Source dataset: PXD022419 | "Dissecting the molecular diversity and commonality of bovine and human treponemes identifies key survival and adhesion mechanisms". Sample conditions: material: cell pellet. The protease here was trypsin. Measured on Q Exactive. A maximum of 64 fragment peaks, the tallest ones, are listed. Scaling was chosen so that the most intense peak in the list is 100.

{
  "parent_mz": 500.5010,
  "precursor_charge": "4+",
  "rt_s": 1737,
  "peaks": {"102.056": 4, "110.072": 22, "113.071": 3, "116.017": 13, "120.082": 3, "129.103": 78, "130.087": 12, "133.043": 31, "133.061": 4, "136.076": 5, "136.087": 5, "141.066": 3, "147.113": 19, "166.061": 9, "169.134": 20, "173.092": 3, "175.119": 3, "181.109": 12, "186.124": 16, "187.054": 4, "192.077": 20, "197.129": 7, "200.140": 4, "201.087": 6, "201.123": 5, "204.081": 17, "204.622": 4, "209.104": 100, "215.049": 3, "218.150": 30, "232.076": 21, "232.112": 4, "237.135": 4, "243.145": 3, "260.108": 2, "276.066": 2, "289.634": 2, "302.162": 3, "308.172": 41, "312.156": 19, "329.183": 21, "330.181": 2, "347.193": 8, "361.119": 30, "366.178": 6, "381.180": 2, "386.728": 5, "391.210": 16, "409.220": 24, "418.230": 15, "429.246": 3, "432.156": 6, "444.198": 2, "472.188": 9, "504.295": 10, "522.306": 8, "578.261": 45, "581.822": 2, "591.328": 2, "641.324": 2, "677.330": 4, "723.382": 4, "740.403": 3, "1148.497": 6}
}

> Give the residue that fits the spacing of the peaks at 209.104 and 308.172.
The observed gap, 99.068, agrees with the residue mass of valine (V), 99.068.

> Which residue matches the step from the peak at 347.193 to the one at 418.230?
Between the peaks lies a gap of 71.037, matching alanine (A), for which the residue mass is 71.037.

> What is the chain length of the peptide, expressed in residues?
It has 19 residues.

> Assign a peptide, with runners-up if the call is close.
AHVTLSGGKPVDC[+57.0215]VC[+57.0215]AEAK (0.99)

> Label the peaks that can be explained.
102.056: imm(E), 110.072: imm(H), 129.103: y1-H2O+, 130.087: y1-NH3+, 133.043: imm(C(cam)), 147.113: y1+, 169.134: PV-CO internal, 173.092: AE-CO internal, 181.109: a2+, 186.124: GK internal, 197.129: PV internal, 200.140: y2-H2O+, 201.087: AE internal, 201.123: y2-NH3+, 204.081: C[+57.0215]A-CO internal, 209.104: b2+, 218.150: y2+, 232.076: C[+57.0215]A internal, 232.112: C[+57.0215]V-CO internal, 237.135: HV internal, 243.145: GGK internal, 260.108: C[+57.0215]V internal, 276.066: DC[+57.0215] internal, 289.634: y5++, 308.172: b3+, 312.156: PVD internal, 329.183: y3-H2O+, 330.181: SGGK internal, 347.193: y3+, 361.119: C[+57.0215]AE internal, 391.210: b4-H2O+, 409.220: b4+, 418.230: y4+, 432.156: C[+57.0215]AEA internal, 472.188: PVDC[+57.0215] internal, 504.295: b5-H2O+, 522.306: b5+, 578.261: y5+, 581.822: b12++, 591.328: b6-H2O+, 677.330: y6+, 723.382: b8+

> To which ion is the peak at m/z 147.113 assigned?
The m/z 147.113 peak is y1+, meaning the last residue (K), charge 1+.

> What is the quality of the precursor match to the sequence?
With a calculated m/z of 500.4988, the error comes to +4.3 ppm.

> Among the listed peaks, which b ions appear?
b2, b3, b4, b5, b8 and b12.

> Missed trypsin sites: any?
Missed sites: 0.